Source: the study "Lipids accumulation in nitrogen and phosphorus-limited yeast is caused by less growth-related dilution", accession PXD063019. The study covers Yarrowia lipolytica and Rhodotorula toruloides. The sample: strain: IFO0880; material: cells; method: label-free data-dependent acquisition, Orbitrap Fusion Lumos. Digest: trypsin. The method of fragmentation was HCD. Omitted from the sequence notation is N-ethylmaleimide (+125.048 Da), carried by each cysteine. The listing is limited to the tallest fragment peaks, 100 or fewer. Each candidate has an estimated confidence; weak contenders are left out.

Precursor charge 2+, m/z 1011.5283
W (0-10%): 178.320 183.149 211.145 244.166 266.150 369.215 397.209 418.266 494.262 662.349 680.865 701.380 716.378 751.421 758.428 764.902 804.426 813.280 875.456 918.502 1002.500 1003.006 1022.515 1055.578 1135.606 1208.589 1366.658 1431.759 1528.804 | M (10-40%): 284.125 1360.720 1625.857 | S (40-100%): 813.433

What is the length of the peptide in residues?
Residues: 20.

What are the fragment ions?
y16 2+ at 813.433; y16 at 1625.857; y13 at 1360.720; b3 at 284.125; int. PI-CO at 183.149; y15 at 1528.804; int. PPA at 266.150; a4 at 369.215; precursor-NH3 2+ at 1003.006; y18 2+ at 918.502; b4 at 397.209; int. PI at 211.145; y16-H2O 2+ at 804.426; y13 2+ at 680.865; b7 at 662.349; y14 at 1431.759; y7 at 701.380; y15 2+ at 764.902; y10 at 1022.515; y4 at 418.266; y9 at 875.456; b5 at 494.262; y14 2+ at 716.378; y11 at 1135.606

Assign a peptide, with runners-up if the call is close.
GEPIPPAPQLFSSGPEGTLK (confidence 99%)

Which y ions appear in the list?
y4, y7, y9, y10, y11, y13, y14, y15, y16 and y18.

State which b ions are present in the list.
b3, b4, b5 and b7.

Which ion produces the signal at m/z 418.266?
m/z 418.266 is assigned as y4, that is, the last 4 residues (GTLK), charge 1+.

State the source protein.
Actin cytoskeleton-regulatory complex protein SLA1 (Rt10032_c03g1582, A0A511KC65, Rhodotorula toruloides), residues 815 to 834 (not unique: other genes encoding it, 2).